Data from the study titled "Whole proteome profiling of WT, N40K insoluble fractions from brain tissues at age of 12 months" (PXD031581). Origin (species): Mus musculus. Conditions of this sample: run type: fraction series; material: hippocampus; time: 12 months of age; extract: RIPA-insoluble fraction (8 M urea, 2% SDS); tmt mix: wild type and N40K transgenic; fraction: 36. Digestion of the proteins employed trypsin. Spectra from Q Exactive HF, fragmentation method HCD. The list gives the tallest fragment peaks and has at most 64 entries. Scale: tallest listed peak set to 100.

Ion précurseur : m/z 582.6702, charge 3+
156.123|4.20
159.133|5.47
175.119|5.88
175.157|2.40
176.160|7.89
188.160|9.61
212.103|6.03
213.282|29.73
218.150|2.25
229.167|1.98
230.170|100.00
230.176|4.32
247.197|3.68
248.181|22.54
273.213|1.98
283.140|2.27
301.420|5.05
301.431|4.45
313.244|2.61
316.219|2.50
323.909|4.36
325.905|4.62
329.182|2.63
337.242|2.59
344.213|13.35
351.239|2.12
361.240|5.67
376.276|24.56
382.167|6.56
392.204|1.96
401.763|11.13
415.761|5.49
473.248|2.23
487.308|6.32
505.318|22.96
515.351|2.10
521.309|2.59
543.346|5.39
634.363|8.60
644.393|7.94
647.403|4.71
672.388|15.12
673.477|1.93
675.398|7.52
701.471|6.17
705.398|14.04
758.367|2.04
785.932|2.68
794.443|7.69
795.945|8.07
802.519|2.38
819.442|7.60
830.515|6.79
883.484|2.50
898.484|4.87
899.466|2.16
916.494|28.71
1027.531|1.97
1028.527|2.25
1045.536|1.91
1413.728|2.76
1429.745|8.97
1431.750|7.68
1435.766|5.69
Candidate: [+229.1629]-NK[+229.1629]EPNAEEK[+229.1629] (very high, 99%)
Mods: a TMT 6/10/11-plex tag on the N-terminus, a TMT 6/10/11-plex tag on K2 and a TMT 6/10/11-plex tag on K9 | Elemental formula: C67[13C]12H131N16[15N]3O24 | Mass error: -2.3 ppm | Matched intensity: 52% | Bonds covered: 8 of 8 | Protein match: DnaJ homolog subfamily B member 5 (Dnajb5, O89114) | Residues: 36-44 | Organism: Mus musculus | Order not shown by the fragments: none
Peak annotations: 376.276 is y1; 505.318 is y2; 634.363 is y3; 705.398 is y4; 819.442 is y5; 916.494 is y6; 1045.536 is y7; 344.213 is b1; 701.471 is b2; 351.239 is b2^2+; 830.515 is b3; 415.761 is b3^2+; 521.309 is b5^2+; 487.308 is y2-18; 898.484 is y6-18; 899.466 is y6-17; 1027.531 is y7-18; 316.219 is a1; 673.477 is a2; 802.519 is a3; 283.140 is internal PNA; 230.170 is cleaved tag; 1028.527 is y7-18 isotope